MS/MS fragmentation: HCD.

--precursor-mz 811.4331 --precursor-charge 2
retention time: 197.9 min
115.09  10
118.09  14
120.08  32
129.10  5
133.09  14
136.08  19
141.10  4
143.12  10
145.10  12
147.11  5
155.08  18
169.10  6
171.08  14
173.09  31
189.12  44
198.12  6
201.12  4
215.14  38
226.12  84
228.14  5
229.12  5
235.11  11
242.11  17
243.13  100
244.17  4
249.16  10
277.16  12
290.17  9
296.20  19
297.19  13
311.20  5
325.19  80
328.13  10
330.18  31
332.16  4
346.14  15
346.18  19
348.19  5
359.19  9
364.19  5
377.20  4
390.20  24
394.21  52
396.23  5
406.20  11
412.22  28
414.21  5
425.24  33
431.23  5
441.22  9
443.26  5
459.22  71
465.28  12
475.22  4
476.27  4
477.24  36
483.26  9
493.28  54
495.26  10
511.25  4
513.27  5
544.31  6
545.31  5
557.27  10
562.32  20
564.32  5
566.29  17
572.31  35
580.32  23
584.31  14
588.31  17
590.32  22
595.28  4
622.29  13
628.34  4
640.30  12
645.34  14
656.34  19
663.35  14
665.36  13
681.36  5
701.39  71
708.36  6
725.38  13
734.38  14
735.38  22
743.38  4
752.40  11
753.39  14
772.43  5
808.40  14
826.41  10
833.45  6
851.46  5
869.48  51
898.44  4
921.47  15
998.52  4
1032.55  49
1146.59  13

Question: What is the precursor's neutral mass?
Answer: The value is 1620.852 Da, the product of (m/z − 1.00728) and 2.

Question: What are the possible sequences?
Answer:
#1 LEFSIYPAPQVSTAV	very strong, 99%

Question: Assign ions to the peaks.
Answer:
mz,ion
118.09,y1
189.12,y2
290.17,y3
377.20,y4
476.27,y5
701.39,y7
772.43,y8
869.48,y9
1032.55,y10
243.13,b2
390.20,b3
477.24,b4
590.32,b5
753.39,b6
921.47,b8
1146.59,b10
359.19,y4-H2O
851.46,y9-H2O
459.22,b4-H2O
572.31,b5-H2O
735.38,b6-H2O
215.14,a2
141.10,internal PA-CO
145.10,internal TA-CO
155.08,internal TA-H2O
169.10,internal PA
173.09,internal TA
198.12,internal PQ-CO
201.12,internal SI
226.12,internal PQ
228.14,internal QV
235.11,internal FS
249.16,internal IY-CO
277.16,internal IY
325.19,internal PQV
330.18,internal FSI-H2O
332.16,internal YPA
346.18,internal SIY-H2O
348.19,internal FSI
364.19,internal SIY
394.21,internal PAPQ
396.23,internal APQV
412.22,internal PQVS
493.28,internal PAPQV
511.25,internal FSIY
513.27,internal PQVST
580.32,internal PAPQVS
584.31,internal PQVSTA
120.08,imm. F
136.08,imm. Y

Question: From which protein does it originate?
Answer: Tubulin alpha-1A chain (TUBA1A, Q71U36), residues 167 to 181; number of other genes with the same peptide: 3.

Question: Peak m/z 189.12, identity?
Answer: The annotation at m/z 189.12 is y2, which stands for the last 2 residues (AV), charge 1+.

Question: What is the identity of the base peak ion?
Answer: The peak at m/z 243.13 is the ion b2, which here means the first 2 residues (LE), charge 1+.